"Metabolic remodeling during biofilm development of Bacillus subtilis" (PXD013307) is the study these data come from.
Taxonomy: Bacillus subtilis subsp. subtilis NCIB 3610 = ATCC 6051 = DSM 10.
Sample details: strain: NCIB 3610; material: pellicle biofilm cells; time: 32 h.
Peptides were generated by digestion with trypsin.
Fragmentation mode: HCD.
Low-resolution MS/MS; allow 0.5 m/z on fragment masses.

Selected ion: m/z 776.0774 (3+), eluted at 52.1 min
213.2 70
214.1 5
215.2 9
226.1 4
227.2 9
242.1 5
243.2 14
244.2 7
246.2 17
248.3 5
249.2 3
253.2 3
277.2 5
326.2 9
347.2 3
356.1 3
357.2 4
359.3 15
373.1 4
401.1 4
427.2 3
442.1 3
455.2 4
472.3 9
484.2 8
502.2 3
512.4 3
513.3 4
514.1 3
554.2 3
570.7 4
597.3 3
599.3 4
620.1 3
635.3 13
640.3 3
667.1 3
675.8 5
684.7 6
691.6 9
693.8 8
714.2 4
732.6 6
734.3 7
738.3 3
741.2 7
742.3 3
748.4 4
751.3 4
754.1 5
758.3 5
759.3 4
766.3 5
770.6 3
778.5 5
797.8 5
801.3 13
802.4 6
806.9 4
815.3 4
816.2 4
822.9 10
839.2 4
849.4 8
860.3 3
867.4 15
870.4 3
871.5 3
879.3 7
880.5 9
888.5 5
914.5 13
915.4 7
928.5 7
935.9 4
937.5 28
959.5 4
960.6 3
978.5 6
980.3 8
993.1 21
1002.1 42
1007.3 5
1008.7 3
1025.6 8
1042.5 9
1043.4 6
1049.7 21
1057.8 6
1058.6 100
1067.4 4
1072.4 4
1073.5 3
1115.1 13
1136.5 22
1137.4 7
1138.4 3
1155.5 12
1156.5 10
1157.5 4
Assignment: LVGSDSLTDLAVLQISDDHVTK (confident, 99%)
Modified residues: none
Formula: C100H168N26O37
Calculated mass: 2325.2064 Da
Share of listed intensity explained: 23%
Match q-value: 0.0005
Protein's organism: Bacillus subtilis
Precursor neutral mass: 2325.210 Da
Order not shown by the fragments: L1-V2, G3-S4, S6-D9, L10-A11, T21-K22
Identified fragments:
* 213.2 = b2
* 242.1 = a3
* 248.3 = y2
* 347.2 = y3
* 357.2 = b4
* 472.3 = b5
* 484.2 = y4
* 599.3 = y5
* 714.2 = y6
* 801.3 = y7
* 802.4 = y7 iso1
* 888.5 = b9
* 914.5 = y8
* 915.4 = y8 iso1
* 1042.5 = y9
* 1043.4 = y9 iso1
* 1072.4 = b11
* 1073.5 = b11 iso1
* 1155.5 = y10
* 1156.5 = y10 iso1